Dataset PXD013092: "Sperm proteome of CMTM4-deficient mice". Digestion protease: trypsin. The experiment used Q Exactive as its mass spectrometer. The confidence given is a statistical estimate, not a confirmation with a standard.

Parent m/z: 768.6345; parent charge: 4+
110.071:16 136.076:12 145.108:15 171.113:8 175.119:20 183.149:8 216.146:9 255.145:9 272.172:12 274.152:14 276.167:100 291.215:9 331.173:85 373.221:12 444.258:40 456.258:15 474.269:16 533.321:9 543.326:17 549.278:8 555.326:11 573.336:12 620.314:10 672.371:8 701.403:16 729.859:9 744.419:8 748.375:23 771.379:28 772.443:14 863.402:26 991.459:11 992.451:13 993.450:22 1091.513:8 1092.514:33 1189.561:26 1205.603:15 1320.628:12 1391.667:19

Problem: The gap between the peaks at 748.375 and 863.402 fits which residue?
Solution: Observed 115.027, residue mass 115.027, matched to aspartate (D).

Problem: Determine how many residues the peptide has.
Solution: It contains 26 residues.

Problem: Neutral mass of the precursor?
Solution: 3070.509 Da = 4 × (m/z − 1.00728).

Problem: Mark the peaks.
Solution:
- y1 +R, 175.119
- y2 +P, 272.172
- y4 +NY, 549.278
- y5 +A, 620.314
- y6 +Q, 748.375
- y7 +D, 863.402
- y8 +Q, 991.459
- y9 +T, 1092.514
- y10 +P, 1189.561
- b1 +(itraq4)-E, 274.152
- b2 +V, 373.221
- b3 +T, 474.269
- b4 +V, 573.336
- b12++, 729.859
- y2-NH3, 255.145
- b3-H2O, 456.258
- b4-H2O, 555.326
- b13-H2O++, 771.379
- imm(H), 110.071
- imm(Y), 136.076
- intact tag, 145.108

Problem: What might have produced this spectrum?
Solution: (itraq4)-EVTVQAPEHHEGTIPIPTQDQANYPR [99%]

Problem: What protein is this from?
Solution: Leucine rich repeat containing 37 (Lrrc37, A2A9H6), residues 808 to 833.

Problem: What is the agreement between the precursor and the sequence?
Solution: Since the calculated m/z is 768.6380, the error works out to -4.6 ppm.

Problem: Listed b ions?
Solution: b1, b2, b3, b4 and b12.

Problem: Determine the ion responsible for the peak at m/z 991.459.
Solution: m/z 991.459 is assigned as y8, that is, the last 8 residues (QDQANYPR), charge 1+.